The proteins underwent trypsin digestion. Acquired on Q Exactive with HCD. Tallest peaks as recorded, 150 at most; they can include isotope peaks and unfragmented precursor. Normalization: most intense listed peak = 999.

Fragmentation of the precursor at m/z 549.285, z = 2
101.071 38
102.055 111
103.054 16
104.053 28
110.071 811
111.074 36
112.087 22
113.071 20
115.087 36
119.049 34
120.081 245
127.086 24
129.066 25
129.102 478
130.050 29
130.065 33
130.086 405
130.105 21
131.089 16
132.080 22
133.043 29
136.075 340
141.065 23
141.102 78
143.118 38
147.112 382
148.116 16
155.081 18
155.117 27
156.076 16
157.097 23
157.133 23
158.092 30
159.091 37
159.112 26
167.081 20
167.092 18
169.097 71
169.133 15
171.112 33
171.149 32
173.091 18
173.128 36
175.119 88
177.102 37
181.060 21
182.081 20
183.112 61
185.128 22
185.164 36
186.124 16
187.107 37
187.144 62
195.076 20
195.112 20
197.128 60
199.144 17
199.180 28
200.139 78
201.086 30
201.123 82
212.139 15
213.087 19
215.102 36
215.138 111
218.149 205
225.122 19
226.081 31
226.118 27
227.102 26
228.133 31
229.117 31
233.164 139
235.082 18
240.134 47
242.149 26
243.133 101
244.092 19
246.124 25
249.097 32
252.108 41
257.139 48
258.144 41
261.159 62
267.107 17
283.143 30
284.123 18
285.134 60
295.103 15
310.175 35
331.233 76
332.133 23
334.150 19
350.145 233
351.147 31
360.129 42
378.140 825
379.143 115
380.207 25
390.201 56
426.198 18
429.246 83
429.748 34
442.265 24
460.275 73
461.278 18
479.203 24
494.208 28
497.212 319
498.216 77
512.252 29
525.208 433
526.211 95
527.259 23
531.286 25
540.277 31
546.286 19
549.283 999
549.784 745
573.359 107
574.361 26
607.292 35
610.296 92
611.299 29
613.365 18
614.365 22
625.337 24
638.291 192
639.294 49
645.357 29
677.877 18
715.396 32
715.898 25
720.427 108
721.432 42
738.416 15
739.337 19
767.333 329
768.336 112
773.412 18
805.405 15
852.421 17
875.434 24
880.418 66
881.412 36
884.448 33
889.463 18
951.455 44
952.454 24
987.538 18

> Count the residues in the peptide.
9 amino acid residues.

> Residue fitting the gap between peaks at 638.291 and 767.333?
Gap 129.042: glutamate (E), residue mass 129.043.

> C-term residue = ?
Lysine (K)

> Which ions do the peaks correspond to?
549.283  precursor^2
378.140  b3
110.071  imm(H)
549.784  precursor^2 M+1
129.102  y1-H2O
525.208  b4
130.086  y1-NH3
147.112  y1
767.333  b6
497.212  a4
120.081  imm(F)
350.145  a3
218.149  y2
638.291  b5
233.164  internal-FI-CO
379.143  b3 M+1
768.336  b6 M+1
102.055  imm(E)
215.138  internal-IE-CO
720.427  y6
573.359  y5
243.133  internal-IE
526.211  b4 M+1
610.296  a5
429.246  y7^2
201.123  y2-NH3
200.139  y2-H2O
498.216  a4 M+1
331.233  y3
460.275  y4
880.418  b7
261.159  internal-FI
285.134  internal-HF
390.201  internal-FIE
639.294  b5 M+1
257.139  internal-HF-CO
951.455  b8
721.432  y6 M+1
360.129  b3-H2O
101.071  imm(Q)
111.074  imm(H) M+1
429.748  y7^2 M+1
249.097  internal-EH-H2O
351.147  a3 M+1
540.277  precursor-H2O^2
611.299  a5 M+1
574.361  y5 M+1
442.265  y4-H2O
952.454  b8 M+1
157.133  internal-IA-CO
527.259  internal-EHFI
185.128  internal-IA
225.122  internal-IE-H2O
739.337  a6
213.087  a2
461.278  y4 M+1
267.107  internal-EH
852.421  a7
131.089  y1-NH3 M+1
148.116  y1 M+1

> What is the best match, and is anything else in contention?
(-17.03)-QEHFIEIAK
P(correct): 99%